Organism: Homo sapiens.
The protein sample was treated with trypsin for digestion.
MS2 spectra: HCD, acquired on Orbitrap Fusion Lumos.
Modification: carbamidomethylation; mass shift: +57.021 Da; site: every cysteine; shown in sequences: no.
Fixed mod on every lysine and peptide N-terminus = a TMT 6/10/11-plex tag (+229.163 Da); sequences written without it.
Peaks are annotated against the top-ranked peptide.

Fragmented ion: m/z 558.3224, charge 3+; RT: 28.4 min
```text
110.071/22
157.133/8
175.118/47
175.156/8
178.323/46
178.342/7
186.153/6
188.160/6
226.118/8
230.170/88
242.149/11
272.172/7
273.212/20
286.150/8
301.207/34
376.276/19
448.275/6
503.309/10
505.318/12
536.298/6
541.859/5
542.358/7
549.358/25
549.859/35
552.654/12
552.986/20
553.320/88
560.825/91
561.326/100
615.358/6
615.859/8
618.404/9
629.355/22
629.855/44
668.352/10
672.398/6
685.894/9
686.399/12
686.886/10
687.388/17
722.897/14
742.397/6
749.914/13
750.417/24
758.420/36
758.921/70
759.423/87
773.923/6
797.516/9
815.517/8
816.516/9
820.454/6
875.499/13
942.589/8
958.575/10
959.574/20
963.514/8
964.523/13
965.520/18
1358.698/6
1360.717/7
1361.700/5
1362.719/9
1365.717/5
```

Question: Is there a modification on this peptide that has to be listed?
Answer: The answer is no.

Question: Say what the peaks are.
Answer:
Imm-H	110.071
y1	175.118
tag ion	230.170
a1	273.212
y2-NH3	286.150
b1	301.207
b2	448.275
b5^2	503.309
y4-NH3	536.298
parent-NH3^3	552.654
parent-NH3^3 M+1	552.986
y4	553.320
b6^2	560.825
b6^2 M+1	561.326
b7^2	629.355
y5	668.352
b8^2	685.894
b8^2 M+1	686.399
y9^2	686.886
b9^2	749.914

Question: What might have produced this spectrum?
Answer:
- AFAKEDHLQR | almost certain

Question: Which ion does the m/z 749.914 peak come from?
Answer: The peak at m/z 749.914 is assigned to b9^2, which represents the first 9 residues (AFAKEDHLQ), charge 2+.

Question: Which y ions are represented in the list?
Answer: y1, y4, y5 and y9.